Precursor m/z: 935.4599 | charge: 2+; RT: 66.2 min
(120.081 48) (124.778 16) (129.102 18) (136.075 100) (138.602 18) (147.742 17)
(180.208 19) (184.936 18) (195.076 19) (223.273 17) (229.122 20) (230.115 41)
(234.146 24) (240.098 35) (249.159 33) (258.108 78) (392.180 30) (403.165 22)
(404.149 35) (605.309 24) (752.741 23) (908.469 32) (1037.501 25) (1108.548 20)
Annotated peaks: y(2) 234.15 | y(5) 605.31 | y(8) 908.47 | y(9) 1037.50 | y(10) 1108.55 | b(2) 258.11 | y(1)-H2O 129.10 | b(2)-H2O 240.10 | b(3)-H2O 403.17 | b(3)-NH3 404.15 | a(2) 230.12 | internal YLD 392.18 | immonium F 120.08 | immonium Y 136.08
Match: QEYLDLAEGVFEELSK (prob. 90%)
Formula: C84H128N18O30
Calculated mass: 1868.9044 Da
Error: +0.5 ppm
Share of listed intensity explained: 73%
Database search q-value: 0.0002
Neutral mass: 1868.905 Da
Residues the ladder does not order: Q1-E2, Y3-L6, G9-F11, E12-L14, S15-K16

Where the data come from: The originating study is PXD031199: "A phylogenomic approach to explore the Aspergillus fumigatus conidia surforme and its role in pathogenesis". The protein sample was treated with trypsin for digestion. Instrument used: Q Exactive HF.